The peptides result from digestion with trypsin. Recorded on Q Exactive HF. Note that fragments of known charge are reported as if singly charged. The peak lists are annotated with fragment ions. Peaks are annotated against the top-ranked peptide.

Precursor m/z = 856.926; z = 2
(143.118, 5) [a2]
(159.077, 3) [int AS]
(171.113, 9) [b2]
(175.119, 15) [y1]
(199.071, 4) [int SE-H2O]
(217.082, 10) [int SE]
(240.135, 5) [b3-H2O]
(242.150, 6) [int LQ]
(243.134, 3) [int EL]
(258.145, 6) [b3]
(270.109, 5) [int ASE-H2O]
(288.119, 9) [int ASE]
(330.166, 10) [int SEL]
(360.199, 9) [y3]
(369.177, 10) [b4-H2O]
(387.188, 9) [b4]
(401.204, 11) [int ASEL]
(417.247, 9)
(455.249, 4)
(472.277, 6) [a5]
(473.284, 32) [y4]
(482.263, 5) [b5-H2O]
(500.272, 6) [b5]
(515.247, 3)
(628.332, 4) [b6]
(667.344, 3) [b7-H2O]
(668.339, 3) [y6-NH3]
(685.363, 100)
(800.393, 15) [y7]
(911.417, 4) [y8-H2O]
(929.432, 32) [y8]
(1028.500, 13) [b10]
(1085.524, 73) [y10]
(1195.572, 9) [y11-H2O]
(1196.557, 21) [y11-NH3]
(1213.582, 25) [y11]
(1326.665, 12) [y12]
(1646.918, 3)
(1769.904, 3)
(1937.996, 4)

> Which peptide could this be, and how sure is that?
{"VASELQGVEDPDLGQR": 0.99}

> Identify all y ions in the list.
y1, y3, y4, y7, y8, y10, y11 and y12.

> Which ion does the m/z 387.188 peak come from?
At m/z 387.188 the ion is b4, which denotes the first 4 residues (VASE), charge 1+.

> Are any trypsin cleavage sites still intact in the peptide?
None were missed.